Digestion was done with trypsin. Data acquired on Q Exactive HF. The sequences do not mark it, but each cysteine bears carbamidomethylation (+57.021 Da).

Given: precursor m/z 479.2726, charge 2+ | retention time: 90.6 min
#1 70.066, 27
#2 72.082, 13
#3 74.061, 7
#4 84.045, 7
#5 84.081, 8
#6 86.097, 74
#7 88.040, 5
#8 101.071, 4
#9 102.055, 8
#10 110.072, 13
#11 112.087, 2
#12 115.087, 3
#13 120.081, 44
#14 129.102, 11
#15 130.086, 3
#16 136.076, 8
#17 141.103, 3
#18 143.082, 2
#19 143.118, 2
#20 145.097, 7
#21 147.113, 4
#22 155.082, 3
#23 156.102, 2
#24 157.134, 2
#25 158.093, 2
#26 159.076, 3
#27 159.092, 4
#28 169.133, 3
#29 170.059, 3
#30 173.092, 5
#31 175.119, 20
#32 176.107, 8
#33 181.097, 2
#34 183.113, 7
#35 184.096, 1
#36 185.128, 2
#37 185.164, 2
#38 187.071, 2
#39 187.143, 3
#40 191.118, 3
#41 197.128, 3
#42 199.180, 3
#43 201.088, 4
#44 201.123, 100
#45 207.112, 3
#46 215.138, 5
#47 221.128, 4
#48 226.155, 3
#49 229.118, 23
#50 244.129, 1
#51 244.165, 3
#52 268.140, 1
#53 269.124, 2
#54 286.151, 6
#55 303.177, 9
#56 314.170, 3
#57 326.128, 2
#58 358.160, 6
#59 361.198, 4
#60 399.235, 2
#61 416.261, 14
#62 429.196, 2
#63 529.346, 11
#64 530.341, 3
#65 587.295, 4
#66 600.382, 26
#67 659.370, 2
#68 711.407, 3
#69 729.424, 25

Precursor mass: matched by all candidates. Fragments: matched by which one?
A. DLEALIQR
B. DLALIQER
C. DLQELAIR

A, which is DLEALIQR.

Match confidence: 99%
What each peak is: 84.045 Imm-E-H2O, 86.097 Imm-L/I, 88.040 a1, 101.071 Imm-Q, 102.055 Imm-E, 112.087 Imm-R-NH3, 157.134 internal AL-CO, 158.093 y1-NH3, 173.092 internal EA-CO, 175.119 y1, 185.128 internal AL, 201.088 internal EA, 201.123 a2, 229.118 b2, 286.151 y2-NH3, 303.177 y2, 314.170 internal LEA, 358.160 b3, 399.235 y3-NH3, 416.261 y3, 429.196 b4, 529.346 y4, 600.382 y5, 711.407 y6-H2O, 729.424 y6